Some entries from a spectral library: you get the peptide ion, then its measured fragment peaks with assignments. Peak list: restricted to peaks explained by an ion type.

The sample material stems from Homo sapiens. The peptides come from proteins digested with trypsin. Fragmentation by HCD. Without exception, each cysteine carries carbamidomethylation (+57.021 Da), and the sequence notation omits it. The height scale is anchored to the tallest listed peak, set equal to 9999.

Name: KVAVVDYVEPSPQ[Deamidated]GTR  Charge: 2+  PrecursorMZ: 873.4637
136.077;364 imm Y, 143.119;507 internal-VA-CO,
171.114;785 internal-VA, 175.120;485 y_1,
200.177;873 a_2, 210.162;763 b_2-H2O,
211.146;416 b_2-NH3, 228.172;399 b_2,
251.104;360 internal-DY-CO, 270.183;801 internal-VAV,
271.214;202 a_3, 279.099;187 internal-DY,
281.199;1119 b_3-H2O, 299.210;499 b_3,
314.174;179 internal-VVD, 333.190;2032 y_3,
370.285;919 a_4, 378.167;629 internal-VDY,
380.269;415 b_4-H2O, 381.251;187 b_4-NH3,
385.214;313 internal-AVVD, 398.280;1211 b_4,
469.354;745 a_5, 477.240;160 y_9-H2O^2,
497.346;846 b_5, 507.211;186 internal-DYVE,
542.261;323 y_5-NH3, 559.287;937 y_5,
612.374;656 b_6, 725.367;604 y_7-H2O,
743.374;9999 y_7, 747.448;171 a_7,
775.443;480 b_7, 854.407;896 y_8-H2O,
971.487;2431 y_9, 1003.549;469 b_9,
1134.549;3564 y_10, 1249.577;2915 y_11,
1348.649;2210 y_12, 1447.706;585 y_13,
1518.765;662 y_14
Chance of being right: 99%

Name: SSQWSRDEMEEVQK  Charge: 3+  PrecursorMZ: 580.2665
101.072;8422 imm Q, 102.056;4643 imm E,
104.054;1434 imm M, 129.103;4543 y_1-H2O,
130.087;2129 y_1-NH3, 147.077;5668 a_2,
147.114;3798 y_1, 157.062;1354 b_2-H2O,
159.093;1431 imm W, 175.072;3930 b_2,
216.099;1587 internal-SQ, 228.136;878 internal-VQ,
245.078;775 internal-DE, 257.162;1969 y_2-H2O,
258.146;4621 y_2-NH3, 275.173;2116 y_2,
285.120;1252 b_3-H2O, 303.132;1097 b_3,
374.242;1531 y_3, 503.287;1254 y_4,
625.791;4934 y_10^2, 632.330;1893 y_5,
709.821;734 y_11-H2O^2, 710.326;1130 y_11-NH3^2,
718.832;9340 y_11^2, 719.334;9999 y_11^2 13C,
763.371;1114 y_6, 773.855;710 y_12-H2O^2,
774.350;3366 y_12-NH3^2, 782.862;3064 y_12^2,
783.362;3344 y_12^2 13C, 976.413;911 b_8
Chance of being right: 99%

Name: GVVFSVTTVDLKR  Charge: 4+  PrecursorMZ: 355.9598
120.081;4773 imm F, 129.102;9999 a_2,
157.097;2349 b_2, 159.113;1580 internal-SV-CO,
169.097;439 internal-SV-H2O, 173.129;1398 internal-VT-CO,
175.107;594 internal-TT-CO, 175.119;1847 y_1,
185.092;468 internal-TT-H2O, 187.108;326 internal-SV,
201.123;381 internal-VT, 203.102;582 internal-TT,
208.653;2606 y_3^2, 219.149;1455 internal-VF-CO,
247.144;714 internal-VF, 256.166;508 b_3,
266.168;376 y_4^2, 303.214;1435 y_2,
315.701;984 y_5^2, 366.224;1508 y_6^2,
407.743;375 y_7-H2O^2, 416.297;2290 y_3,
416.748;1790 y_7^2, 500.793;548 y_9-H2O^2,
514.301;297 y_4-NH3, 531.326;5223 y_4,
571.326;319 b_6-H2O, 574.327;1470 y_10-H2O^2,
630.393;3352 y_5, 731.441;1455 y_6,
832.488;1830 y_7
Chance of being right: 99%